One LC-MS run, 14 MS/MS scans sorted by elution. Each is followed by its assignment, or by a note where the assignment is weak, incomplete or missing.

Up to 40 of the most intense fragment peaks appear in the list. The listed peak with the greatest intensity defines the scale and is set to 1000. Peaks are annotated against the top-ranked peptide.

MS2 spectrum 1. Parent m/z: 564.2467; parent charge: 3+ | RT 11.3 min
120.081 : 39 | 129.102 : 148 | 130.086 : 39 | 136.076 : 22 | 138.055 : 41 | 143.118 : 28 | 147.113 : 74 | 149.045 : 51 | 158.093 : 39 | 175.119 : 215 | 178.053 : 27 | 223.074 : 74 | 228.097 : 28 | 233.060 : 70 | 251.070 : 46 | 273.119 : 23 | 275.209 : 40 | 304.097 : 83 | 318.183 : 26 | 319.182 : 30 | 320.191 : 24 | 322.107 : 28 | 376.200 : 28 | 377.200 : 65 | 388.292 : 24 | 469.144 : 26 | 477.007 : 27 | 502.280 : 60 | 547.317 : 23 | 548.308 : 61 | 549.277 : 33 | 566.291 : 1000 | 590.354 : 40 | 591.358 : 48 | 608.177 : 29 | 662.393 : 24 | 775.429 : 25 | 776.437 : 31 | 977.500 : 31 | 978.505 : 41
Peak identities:
  129.102 y1-H2O
  130.086 y1-NH3
  147.113 y1
  223.074 a2
  233.060 b2-H2O
  251.070 b2
  273.119 NAS internal
  275.209 y2
  304.097 b3-H2O
  322.107 b3
  388.292 y3
  469.144 b4
  590.354 y5
  775.429 y7
  977.500 y9
Match: M(diox)SAM(ox)SSASDNASDLKK (probable)
Formula: C64H111N19O30S2; Calculated mass: 1689.7186 Da

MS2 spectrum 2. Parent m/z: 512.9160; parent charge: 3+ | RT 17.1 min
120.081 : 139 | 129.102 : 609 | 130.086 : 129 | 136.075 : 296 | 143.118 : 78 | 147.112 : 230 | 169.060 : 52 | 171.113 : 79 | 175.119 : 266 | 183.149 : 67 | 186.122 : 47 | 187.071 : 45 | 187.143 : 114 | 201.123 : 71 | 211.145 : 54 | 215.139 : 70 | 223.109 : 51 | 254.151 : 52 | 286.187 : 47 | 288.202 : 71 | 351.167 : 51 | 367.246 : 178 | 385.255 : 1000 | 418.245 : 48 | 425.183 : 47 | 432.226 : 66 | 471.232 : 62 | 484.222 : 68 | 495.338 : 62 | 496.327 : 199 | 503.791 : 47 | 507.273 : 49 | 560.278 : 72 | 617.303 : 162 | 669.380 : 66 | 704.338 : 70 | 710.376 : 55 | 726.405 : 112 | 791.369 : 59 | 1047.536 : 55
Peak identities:
  129.102 y1-H2O
  130.086 y1-NH3
  147.112 y1
  186.122 y2-H2O
  187.143 a2
  215.139 b2
  432.226 y4
  560.278 y6
  617.303 y7
  704.338 y8
  791.369 y9
Match: LTSDLGASSSGGANNGK via the M+1 peak (probable)
Formula: C60H102N20O27; Calculated mass: 1534.7223 Da

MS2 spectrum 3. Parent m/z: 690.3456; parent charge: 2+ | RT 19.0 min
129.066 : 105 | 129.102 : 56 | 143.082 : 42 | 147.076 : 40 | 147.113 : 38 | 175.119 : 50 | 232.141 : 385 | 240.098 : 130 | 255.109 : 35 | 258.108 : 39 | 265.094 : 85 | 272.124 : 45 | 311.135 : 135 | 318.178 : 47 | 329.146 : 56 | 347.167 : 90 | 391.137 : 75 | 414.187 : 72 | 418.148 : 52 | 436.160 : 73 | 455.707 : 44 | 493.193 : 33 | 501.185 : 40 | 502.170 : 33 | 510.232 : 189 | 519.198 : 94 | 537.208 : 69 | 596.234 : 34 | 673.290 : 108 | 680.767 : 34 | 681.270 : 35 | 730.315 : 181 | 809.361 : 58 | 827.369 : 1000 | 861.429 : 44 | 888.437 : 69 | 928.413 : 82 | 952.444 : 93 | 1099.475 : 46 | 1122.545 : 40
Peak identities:
  129.102 y1-H2O
  143.082 b2
  147.113 y1
  272.124 b3
  861.429 y8
Match: AAEFVEGKAEEAK via the M+1 peak (uncertain); alternatively GMRFVGGESAGVGR (outside chance)
More than one sequence is compatible with the scan.

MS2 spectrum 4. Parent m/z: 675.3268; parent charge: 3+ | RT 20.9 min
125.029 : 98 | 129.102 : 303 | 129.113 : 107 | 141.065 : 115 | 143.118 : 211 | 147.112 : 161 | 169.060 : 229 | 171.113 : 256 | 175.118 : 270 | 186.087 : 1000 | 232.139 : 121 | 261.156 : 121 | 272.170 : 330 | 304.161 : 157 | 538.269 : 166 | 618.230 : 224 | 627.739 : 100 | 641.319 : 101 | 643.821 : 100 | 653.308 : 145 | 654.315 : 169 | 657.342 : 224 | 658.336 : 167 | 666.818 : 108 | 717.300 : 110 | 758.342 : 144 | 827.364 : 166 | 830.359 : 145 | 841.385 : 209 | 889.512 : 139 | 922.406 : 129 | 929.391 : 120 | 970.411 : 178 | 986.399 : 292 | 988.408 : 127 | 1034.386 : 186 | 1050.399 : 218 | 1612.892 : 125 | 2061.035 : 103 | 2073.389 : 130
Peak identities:
  129.113 imm(R)
  143.118 a2
  171.113 b2
  175.118 y1
  186.087 GGA internal
  272.170 y2
  538.269 y4
  653.308 y5
  654.315 y5 isotope
  758.342 y14^2
  841.385 y7
  970.411 y8-H2O
  988.408 y8
Match: AVLSHGGAITQM(ox)STDHEPR via the M+1 peak (probable)
Formula: C83H135N27O30S; Calculated mass: 2021.9589 Da

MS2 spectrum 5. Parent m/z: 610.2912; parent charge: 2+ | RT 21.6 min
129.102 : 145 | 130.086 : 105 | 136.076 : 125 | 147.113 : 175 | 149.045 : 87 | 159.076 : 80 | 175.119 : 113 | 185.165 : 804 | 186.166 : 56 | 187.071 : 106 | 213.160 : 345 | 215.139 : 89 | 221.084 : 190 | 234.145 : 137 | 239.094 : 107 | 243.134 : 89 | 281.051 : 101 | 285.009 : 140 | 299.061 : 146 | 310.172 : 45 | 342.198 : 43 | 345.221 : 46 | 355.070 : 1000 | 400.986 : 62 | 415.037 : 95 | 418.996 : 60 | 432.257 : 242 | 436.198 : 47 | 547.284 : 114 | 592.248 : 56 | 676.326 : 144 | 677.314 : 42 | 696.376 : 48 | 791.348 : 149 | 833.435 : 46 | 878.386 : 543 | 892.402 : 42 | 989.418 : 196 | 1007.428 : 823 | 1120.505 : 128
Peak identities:
  175.119 y1
  185.165 a2
  186.166 a2 isotope
  213.160 b2
  215.139 LE-CO internal
  243.134 LE internal
  342.198 b3
  345.221 y3
  432.257 y4
  547.284 y5
  676.326 y6
  791.348 y7
  878.386 y8
  989.418 y9-H2O
  1007.428 y9
  1120.505 y10
Match: VLESDEDSGLR (secure)
Formula: C49H82N14O22; Calculated mass: 1218.5728 Da; Cleavage: one end was not made by the enzyme

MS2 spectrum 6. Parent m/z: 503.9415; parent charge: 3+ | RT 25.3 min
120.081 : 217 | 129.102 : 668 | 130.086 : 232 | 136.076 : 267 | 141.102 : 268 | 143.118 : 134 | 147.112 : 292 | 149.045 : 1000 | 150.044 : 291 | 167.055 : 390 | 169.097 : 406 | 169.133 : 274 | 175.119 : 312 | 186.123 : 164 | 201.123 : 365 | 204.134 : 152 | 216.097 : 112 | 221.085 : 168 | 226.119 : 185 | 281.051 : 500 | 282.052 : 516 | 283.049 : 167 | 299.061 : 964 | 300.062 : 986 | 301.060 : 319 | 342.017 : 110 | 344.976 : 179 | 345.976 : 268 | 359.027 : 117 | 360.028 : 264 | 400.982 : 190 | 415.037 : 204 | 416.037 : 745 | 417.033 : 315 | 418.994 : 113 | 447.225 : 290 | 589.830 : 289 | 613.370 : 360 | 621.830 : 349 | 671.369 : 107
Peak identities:
  141.102 a2
  169.097 b2
  175.119 y1
  589.830 y10-CH4SO^2
  613.370 y5
  621.830 y10^2
  671.369 y11^2
Match: APVPQM(ox)KEPEVIR (favoured)

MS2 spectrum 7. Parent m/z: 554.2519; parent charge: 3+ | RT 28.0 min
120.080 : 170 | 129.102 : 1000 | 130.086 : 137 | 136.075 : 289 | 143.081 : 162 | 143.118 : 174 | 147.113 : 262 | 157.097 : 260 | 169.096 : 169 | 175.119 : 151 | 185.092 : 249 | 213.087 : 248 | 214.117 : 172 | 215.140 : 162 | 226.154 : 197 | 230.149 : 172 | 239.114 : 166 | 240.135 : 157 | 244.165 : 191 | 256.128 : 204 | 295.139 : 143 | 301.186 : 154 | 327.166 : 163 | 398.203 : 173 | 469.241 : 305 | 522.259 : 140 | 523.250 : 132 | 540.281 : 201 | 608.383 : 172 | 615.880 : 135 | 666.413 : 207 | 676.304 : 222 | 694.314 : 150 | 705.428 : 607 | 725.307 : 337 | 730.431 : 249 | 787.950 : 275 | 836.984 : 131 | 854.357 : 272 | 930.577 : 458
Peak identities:
  129.102 y1-H2O
  130.086 y1-NH3
  147.113 y1
  239.114 b2
  523.250 y4
  676.304 b7-H2O
  694.314 b7
  725.307 y6
  854.357 y7
Match: HTPEGATLESDW(diox)SAK (uncertain)

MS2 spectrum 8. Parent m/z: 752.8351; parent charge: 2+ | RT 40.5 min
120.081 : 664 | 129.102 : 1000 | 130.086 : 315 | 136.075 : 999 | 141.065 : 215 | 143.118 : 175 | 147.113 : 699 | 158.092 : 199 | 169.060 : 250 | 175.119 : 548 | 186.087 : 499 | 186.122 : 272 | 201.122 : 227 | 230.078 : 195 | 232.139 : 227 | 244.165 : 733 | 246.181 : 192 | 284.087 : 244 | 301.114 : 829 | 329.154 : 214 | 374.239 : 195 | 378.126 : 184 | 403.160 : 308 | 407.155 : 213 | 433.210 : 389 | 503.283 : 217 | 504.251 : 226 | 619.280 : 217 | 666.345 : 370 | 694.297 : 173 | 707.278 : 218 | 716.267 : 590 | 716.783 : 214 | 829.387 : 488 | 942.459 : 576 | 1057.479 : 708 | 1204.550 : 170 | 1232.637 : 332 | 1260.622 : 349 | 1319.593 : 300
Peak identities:
  120.081 imm(F)
  129.102 y1-H2O
  130.086 y1-NH3
  136.075 imm(Y)
  147.113 y1
  158.092 a2
  169.060 b2-NH3
  186.087 b2
  230.078 ND internal
  246.181 y2
  284.087 b3-NH3
  301.114 b3
  374.239 y3
  378.126 DFD internal
  503.283 y4
  666.345 y5
  942.459 y7
  1057.479 y8
  1204.550 y9
  1319.593 y10
Match: ANDFDLM(diox)YEQVK (probable)
Formula: C65H97N15O24S; Calculated mass: 1503.6552 Da; Organism: Arabidopsis thaliana

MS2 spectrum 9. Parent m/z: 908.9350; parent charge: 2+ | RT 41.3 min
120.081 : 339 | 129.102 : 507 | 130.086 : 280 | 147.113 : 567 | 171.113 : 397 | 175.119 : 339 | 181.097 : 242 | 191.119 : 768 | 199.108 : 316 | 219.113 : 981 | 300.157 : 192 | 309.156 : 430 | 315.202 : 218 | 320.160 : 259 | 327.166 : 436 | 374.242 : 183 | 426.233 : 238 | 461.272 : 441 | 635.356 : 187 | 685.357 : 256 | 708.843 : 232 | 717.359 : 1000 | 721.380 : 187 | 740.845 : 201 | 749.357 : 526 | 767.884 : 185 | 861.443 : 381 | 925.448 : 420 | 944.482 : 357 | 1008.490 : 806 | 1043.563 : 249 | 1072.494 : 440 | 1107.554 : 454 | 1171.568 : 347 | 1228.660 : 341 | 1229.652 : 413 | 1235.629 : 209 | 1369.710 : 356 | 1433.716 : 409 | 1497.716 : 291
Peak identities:
  120.081 imm(F)
  129.102 y1-H2O
  130.086 y1-NH3
  147.113 y1
  191.119 a2
  219.113 b2
  300.157 TPT internal
  309.156 PTQ-H2O internal
  320.160 b3
  327.166 PTQ internal
  374.242 y3
  426.233 PTQV internal
  461.272 y4
  717.359 y13-CH4SO^2
  740.845 y13-NH3^2
  749.357 y13^2
  925.448 y8
  1008.490 y9-CH4SO
  1072.494 y9
  1107.554 y10-CH4SO
  1171.568 y10
  1433.716 y13-CH4SO
  1497.716 y13
Match: AFTPTQVM(ox)GMM(diox)LSNLK (uncertain); alternatively AFTPTQVM(ox)GM(diox)MLSNLK (uncertain)
Positional isomers that this scan does not fully resolve.

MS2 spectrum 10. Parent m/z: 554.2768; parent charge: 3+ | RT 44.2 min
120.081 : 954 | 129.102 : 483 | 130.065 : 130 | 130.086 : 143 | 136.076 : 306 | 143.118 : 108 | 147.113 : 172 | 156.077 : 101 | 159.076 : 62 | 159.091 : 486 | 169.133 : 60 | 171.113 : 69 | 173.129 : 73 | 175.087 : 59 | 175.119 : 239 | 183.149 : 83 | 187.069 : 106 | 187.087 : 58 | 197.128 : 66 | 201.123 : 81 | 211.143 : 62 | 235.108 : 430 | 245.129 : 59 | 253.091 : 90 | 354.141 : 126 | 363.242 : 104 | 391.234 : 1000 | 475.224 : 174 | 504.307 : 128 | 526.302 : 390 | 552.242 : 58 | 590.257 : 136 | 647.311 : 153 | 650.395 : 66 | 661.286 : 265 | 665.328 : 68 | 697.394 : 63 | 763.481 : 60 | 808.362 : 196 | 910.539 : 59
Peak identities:
  120.081 imm(F)
  156.077 y1
  235.108 a2
  697.394 y6
Match: DFGEETTALSIVNKH (uncertain)

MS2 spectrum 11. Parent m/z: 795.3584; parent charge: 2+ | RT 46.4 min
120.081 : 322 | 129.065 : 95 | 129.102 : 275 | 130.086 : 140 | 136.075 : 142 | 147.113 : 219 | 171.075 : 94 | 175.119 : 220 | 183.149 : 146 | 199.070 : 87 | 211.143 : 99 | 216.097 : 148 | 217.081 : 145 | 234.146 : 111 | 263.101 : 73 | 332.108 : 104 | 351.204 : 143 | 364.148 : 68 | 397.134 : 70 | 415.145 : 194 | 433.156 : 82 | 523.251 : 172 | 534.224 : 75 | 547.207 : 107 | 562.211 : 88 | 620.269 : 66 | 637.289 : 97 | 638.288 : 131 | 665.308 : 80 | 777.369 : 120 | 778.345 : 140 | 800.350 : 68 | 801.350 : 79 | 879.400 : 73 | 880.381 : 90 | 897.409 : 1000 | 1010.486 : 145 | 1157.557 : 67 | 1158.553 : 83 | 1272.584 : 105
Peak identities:
  120.081 imm(F)
  129.102 y1-H2O
  130.086 y1-NH3
  136.075 imm(Y)
  147.113 y1
  183.149 LP-CO internal
  199.070 b2-H2O
  211.143 LP internal
  217.081 b2
  263.101 DF internal
  332.108 N(deam)TD internal
  351.204 y3
  364.148 TDF internal
  415.145 b4-H2O
  433.156 b4
  523.251 y5
  562.211 b5-H2O
  620.269 y6-NH3
  637.289 y6
  800.350 y7
  879.400 y8-H2O
  880.381 y8-NH3
  897.409 y8
  1010.486 y9
  1157.557 y10
  1158.553 y10 isotope
  1272.584 y11
Match: TN(deam)TDFLPYNGDGFK (probable)
Formula: C72H100N16O25; Calculated mass: 1588.7046 Da; Organism: Arabidopsis thaliana

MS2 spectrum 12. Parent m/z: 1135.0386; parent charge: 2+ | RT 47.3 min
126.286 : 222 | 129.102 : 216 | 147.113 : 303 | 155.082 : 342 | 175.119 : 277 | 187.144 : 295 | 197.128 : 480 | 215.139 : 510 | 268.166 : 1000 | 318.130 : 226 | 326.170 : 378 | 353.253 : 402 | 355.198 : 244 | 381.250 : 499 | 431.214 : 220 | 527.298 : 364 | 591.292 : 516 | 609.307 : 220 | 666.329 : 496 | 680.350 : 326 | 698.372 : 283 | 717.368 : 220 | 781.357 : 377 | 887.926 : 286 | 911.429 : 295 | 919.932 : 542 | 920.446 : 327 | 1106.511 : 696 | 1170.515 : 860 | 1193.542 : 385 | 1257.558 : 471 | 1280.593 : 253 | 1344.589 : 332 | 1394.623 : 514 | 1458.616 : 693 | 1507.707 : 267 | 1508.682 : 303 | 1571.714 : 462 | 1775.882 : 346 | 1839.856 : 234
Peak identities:
  129.102 y1-H2O
  147.113 y1
  155.082 PG internal
  187.144 a2
  197.128 b2-H2O
  215.139 b2
  268.166 PGL internal
  318.130 TES internal
  326.170 b3-H2O
  355.198 SPGL internal
  381.250 PGLI internal
  431.214 b4
  591.292 y4-H2O
  609.307 y4
  666.329 y5
  698.372 b7
  781.357 y6
  911.429 y16-NH3^2
  919.932 y16^2
  1106.511 y9-CH4SO
  1170.515 y9
  1193.542 y10-CH4SO
  1257.558 y10
  1344.589 y11
  1394.623 y12-CH4SO
  1458.616 y12
  1507.707 y13-CH4SO
  1571.714 y13
Match: LTESPGLINSSPYEDGW(ox)M(ox)IK (favoured)

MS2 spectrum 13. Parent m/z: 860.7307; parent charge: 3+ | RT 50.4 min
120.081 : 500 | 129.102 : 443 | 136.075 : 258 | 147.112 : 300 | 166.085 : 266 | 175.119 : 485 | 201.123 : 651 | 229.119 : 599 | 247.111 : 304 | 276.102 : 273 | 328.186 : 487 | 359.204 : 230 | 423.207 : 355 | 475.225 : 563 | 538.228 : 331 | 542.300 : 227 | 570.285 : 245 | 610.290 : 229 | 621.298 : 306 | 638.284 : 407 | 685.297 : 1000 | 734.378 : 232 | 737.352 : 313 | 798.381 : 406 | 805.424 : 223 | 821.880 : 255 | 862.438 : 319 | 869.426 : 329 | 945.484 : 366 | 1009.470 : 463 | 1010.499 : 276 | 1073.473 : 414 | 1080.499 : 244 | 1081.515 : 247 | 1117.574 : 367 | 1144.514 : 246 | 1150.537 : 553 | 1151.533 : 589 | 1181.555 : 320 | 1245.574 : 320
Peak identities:
  120.081 imm(F)
  136.075 imm(Y)
  175.119 y1
  201.123 a2
  229.119 b2
  328.186 b3
  475.225 b4
  610.290 a5
  638.284 b5
  737.352 b6
  821.880 y16^2
  1073.473 y9
  1144.514 y10
Match: DIVM(ox)YVNSPGGSVTAGM(diox)AIFDTMR (outside chance); alternatively DIVM(ox)YVNSPGGSVTAGMAIFDTM(diox)R (outside chance)
Positional isomers that this scan does not fully resolve.

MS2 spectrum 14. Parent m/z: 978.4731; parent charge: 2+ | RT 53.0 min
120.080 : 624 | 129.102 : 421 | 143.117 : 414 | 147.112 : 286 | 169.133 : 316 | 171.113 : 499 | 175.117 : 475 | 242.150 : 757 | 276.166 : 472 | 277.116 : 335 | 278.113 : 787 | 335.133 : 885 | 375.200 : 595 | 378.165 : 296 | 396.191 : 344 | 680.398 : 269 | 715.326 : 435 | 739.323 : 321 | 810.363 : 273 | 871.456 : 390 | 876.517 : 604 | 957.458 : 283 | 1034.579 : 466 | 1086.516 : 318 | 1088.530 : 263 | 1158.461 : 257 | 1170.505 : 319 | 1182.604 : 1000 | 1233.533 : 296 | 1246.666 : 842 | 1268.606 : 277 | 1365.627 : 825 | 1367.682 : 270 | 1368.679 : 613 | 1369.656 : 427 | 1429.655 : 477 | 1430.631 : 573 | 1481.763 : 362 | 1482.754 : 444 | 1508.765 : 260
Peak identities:
  120.080 imm(F)
  143.117 a2
  171.113 b2
  175.117 y1
  242.150 b3
  715.326 y12^2
  739.323 y6
  810.363 y7
  957.458 y8
  1233.533 y10
  1368.679 b14-CH4SO
  1429.655 y12
Match: GIAIGNPVM(ox)EFATDFNSR via the M+1 peak (probable)
Formula: C85H131N23O28S; Calculated mass: 1953.9255 Da

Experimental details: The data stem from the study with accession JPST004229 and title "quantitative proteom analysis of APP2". Species of origin: Arabidopsis thaliana. The proteins had been digested by trypsin. Spectra were recorded on Orbitrap Exploris 480 using HCD fragmentation.